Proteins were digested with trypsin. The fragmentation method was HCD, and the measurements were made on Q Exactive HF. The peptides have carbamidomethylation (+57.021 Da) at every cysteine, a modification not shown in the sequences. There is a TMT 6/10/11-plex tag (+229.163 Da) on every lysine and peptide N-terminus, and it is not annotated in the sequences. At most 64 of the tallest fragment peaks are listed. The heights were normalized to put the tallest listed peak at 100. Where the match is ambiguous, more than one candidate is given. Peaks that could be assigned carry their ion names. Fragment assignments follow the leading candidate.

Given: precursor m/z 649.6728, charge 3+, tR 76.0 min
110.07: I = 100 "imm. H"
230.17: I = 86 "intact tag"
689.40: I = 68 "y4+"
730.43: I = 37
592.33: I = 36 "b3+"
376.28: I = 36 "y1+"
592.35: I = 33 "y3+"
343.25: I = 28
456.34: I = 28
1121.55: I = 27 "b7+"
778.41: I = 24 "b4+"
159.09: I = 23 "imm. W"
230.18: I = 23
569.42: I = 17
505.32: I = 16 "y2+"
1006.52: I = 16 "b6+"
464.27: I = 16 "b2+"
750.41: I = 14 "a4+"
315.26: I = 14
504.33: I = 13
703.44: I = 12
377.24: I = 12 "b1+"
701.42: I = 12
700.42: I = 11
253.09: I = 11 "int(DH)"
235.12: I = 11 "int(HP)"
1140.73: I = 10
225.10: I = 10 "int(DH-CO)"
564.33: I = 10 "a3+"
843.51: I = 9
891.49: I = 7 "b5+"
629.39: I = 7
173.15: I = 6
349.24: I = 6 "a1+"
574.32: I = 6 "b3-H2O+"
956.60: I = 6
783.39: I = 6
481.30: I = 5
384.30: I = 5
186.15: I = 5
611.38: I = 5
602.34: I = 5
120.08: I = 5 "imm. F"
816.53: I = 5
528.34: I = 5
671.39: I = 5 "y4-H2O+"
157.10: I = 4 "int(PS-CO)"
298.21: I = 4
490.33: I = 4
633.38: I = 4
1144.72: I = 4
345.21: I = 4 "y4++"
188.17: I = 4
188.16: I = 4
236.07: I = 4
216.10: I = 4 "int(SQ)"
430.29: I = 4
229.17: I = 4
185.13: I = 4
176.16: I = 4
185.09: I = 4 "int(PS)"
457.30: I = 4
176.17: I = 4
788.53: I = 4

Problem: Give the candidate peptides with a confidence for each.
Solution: FSQWLDDHPSEK
Certainty: confident
Next best: -

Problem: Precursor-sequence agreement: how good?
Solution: Against the calculated m/z of 649.6719, the error is +1.3 ppm.

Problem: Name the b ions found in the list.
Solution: b1, b2, b3, b4, b5, b6 and b7.